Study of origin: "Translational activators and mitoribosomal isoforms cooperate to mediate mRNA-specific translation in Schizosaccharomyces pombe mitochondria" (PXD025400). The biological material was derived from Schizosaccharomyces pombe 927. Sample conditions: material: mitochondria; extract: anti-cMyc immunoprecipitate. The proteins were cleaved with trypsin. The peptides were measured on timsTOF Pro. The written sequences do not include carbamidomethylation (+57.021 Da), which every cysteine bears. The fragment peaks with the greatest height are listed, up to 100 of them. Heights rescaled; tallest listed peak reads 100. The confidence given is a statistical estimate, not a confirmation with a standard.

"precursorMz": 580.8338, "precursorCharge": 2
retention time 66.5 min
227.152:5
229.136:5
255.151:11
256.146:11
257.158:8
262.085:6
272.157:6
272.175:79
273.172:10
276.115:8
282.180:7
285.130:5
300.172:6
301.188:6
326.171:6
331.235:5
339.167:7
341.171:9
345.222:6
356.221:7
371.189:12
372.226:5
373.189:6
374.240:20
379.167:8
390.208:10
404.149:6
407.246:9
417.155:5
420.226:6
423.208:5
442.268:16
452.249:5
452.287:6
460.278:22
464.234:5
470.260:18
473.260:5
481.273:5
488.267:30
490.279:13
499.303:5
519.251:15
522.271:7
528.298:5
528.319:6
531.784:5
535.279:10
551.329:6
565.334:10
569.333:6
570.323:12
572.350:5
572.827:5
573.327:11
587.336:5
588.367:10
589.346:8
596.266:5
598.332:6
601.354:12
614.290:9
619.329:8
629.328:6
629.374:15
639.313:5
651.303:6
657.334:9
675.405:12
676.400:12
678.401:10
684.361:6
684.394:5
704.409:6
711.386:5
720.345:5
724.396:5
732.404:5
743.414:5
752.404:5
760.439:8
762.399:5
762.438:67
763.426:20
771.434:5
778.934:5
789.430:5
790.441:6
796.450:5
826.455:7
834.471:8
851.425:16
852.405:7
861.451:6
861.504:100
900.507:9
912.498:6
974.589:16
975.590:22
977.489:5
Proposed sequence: WIVSSTLVQK
Match confidence: firm, 99%
Mods: none
Elemental formula: C54H89N13O15
Theoretical neutral mass: 1159.6601 Da
Precursor mass error: -6.1 ppm
Backbone bonds with an ion: 6 of 9
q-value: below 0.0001
Organism: Schizosaccharomyces pombe
Annotation: 374.240 y3, 588.367 y5, 675.405 y6, 762.438 y7, 861.504 y8, 974.589 y9, 300.172 b2, 272.175 a2, 442.268 internal-TLVQ